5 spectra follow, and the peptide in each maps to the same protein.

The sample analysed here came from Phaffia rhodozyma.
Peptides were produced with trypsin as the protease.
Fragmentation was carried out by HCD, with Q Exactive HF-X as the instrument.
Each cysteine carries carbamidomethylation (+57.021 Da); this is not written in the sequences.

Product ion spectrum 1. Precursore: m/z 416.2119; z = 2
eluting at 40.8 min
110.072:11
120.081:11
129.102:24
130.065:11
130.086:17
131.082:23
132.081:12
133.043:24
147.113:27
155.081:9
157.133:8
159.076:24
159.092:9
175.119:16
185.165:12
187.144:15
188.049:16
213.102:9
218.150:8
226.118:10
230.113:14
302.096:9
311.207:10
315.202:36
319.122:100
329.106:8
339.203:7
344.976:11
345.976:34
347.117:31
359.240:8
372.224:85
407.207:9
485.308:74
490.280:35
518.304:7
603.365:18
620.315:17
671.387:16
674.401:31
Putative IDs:
  CWLGPAK, probability 99%
Ion assignments:
110.072:11 ?
120.081:11 ?
129.102:24 y1-H2O
130.065:11 ?
130.086:17 y1-NH3
131.082:23 ?
132.081:12 ?
133.043:24 a1
147.113:27 y1
155.081:9 int. GP
157.133:8 ?
159.076:24 ?
159.092:9 imm W
175.119:16 ?
185.165:12 ?
187.144:15 ?
188.049:16 ?
213.102:9 ?
218.150:8 y2
226.118:10 int. GPA
230.113:14 ?
302.096:9 ?
311.207:10 ?
315.202:36 y3
319.122:100 a2
329.106:8 b2-H2O
339.203:7 int. LGPA
344.976:11 ?
345.976:34 ?
347.117:31 b2
359.240:8 ?
372.224:85 y4
407.207:9 precursor-H2O++
485.308:74 y5
490.280:35 ?
518.304:7 ?
603.365:18 ?
620.315:17 ?
671.387:16 y6
674.401:31 ?

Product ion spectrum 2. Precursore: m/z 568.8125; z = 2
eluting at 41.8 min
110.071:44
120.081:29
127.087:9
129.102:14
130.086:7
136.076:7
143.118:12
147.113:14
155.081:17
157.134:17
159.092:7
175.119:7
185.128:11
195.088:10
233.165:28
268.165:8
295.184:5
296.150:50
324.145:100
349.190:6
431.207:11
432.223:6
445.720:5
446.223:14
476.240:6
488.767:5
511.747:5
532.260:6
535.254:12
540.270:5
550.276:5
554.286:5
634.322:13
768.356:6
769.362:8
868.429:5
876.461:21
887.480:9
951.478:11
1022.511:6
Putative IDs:
  FIK(+114.04)VADAMK, probability 99%
Ion assignments:
110.071:44 ?
120.081:29 imm F
127.087:9 ?
129.102:14 y1-H2O
130.086:7 y1-NH3
136.076:7 ?
143.118:12 ?
147.113:14 y1
155.081:17 ?
157.134:17 ?
159.092:7 ?
175.119:7 ?
185.128:11 ?
195.088:10 ?
233.165:28 a2
268.165:8 ?
295.184:5 ?
296.150:50 ?
324.145:100 ?
349.190:6 y3
431.207:11 ?
432.223:6 ?
445.720:5 ?
446.223:14 ?
476.240:6 ?
488.767:5 ?
511.747:5 ?
532.260:6 ?
535.254:12 y5
540.270:5 ?
550.276:5 ?
554.286:5 ?
634.322:13 y6
768.356:6 ?
769.362:8 ?
868.429:5 ?
876.461:21 y7
887.480:9 ?
951.478:11 ?
1022.511:6 ?

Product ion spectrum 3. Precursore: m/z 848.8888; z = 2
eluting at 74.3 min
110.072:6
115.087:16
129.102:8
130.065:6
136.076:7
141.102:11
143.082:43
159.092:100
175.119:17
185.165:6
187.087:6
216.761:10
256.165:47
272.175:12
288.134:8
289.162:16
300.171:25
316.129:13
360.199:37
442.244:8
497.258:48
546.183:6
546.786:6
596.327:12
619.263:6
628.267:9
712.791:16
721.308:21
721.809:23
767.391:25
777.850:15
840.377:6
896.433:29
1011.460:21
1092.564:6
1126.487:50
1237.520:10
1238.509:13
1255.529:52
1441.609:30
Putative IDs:
  (+43.01)-VLWEDDEGNVHANR, probability 90%
Ion assignments:
110.072:6 imm H
115.087:16 a1
129.102:8 ?
130.065:6 ?
136.076:7 ?
141.102:11 ?
143.082:43 b1
159.092:100 imm W
175.119:17 y1
185.165:6 ?
187.087:6 ?
216.761:10 ?
256.165:47 b2
272.175:12 int. LW-CO
288.134:8 int. WE-CO
289.162:16 y2
300.171:25 int. LW
316.129:13 int. WE
360.199:37 y3
442.244:8 b3
497.258:48 y4
546.183:6 int. WEDD
546.786:6 ?
596.327:12 y5
619.263:6 y11-H2O++
628.267:9 y11++
712.791:16 y12-NH3++
721.308:21 y12++
721.809:23 y12++ isotope
767.391:25 y7
777.850:15 y13++
840.377:6 precursor-NH3++
896.433:29 y8
1011.460:21 y9
1092.564:6 ?
1126.487:50 y10
1237.520:10 y11-H2O
1238.509:13 y11-NH3
1255.529:52 y11
1441.609:30 y12

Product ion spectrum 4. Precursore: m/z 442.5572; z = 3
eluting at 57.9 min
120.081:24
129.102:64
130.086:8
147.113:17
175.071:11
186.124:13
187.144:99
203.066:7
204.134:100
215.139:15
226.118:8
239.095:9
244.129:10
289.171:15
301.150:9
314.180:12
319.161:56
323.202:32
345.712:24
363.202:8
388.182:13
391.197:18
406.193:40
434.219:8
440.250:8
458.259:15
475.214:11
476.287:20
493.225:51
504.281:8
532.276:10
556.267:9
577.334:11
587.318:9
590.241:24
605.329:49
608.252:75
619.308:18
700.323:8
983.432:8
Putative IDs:
  TLKDFLDSSN(+0.98)GK, probability 98%
Ion assignments:
120.081:24 imm F
129.102:64 y1-H2O
130.086:8 y1-NH3
147.113:17 y1
175.071:11 int. SS
186.124:13 y2-H2O
187.144:99 a2
203.066:7 int. DS
204.134:100 y2
215.139:15 b2
226.118:8 ?
239.095:9 ?
244.129:10 int. KD
289.171:15 ?
301.150:9 y3-H2O
314.180:12 ?
319.161:56 y3
323.202:32 ?
345.712:24 ?
363.202:8 ?
388.182:13 y4-H2O
391.197:18 int. KDF
406.193:40 y4
434.219:8 ?
440.250:8 b4-H2O
458.259:15 b4
475.214:11 y5-H2O
476.287:20 ?
493.225:51 y5
504.281:8 int. LKDF
532.276:10 ?
556.267:9 y10++
577.334:11 a5
587.318:9 b5-H2O
590.241:24 y6-H2O
605.329:49 b5
608.252:75 y6
619.308:18 ?
700.323:8 ?
983.432:8 y9

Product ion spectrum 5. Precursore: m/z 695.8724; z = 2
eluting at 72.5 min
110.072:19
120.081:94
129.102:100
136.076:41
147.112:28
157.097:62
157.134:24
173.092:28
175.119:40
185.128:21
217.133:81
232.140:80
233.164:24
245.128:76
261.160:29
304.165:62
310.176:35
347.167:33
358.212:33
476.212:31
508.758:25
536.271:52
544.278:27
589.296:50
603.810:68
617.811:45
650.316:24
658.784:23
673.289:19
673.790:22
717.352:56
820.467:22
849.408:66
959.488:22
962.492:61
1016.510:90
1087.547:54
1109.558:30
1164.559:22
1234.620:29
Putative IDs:
  LAPFLAQNPEYK, probability 99%
Ion assignments:
110.072:19 ?
120.081:94 imm F
129.102:100 y1-H2O
136.076:41 imm Y
147.112:28 y1
157.097:62 ?
157.134:24 a2
173.092:28 ?
175.119:40 ?
185.128:21 b2
217.133:81 ?
232.140:80 ?
233.164:24 ?
245.128:76 ?
261.160:29 ?
304.165:62 ?
310.176:35 y2
347.167:33 ?
358.212:33 int. PFL
476.212:31 ?
508.758:25 ?
536.271:52 y4
544.278:27 ?
589.296:50 ?
603.810:68 y10++
617.811:45 ?
650.316:24 y5
658.784:23 ?
673.289:19 ?
673.790:22 ?
717.352:56 ?
820.467:22 ?
849.408:66 y7
959.488:22 ?
962.492:61 y8
1016.510:90 ?
1087.547:54 ?
1109.558:30 y9
1164.559:22 ?
1234.620:29 ?

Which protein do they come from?
Glutamate dehydrogenase (gdhA, C6EVR5).

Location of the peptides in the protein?
LAPFLAQNPEYK (21-32), VLWEDDEGNVHANR (49-62), TLKDFLDSSNGK (280-291), CWLGPAK (365-371), FIKVADAMK (441-449).

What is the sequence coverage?
Sequence coverage is 12% (54 of 455 residues).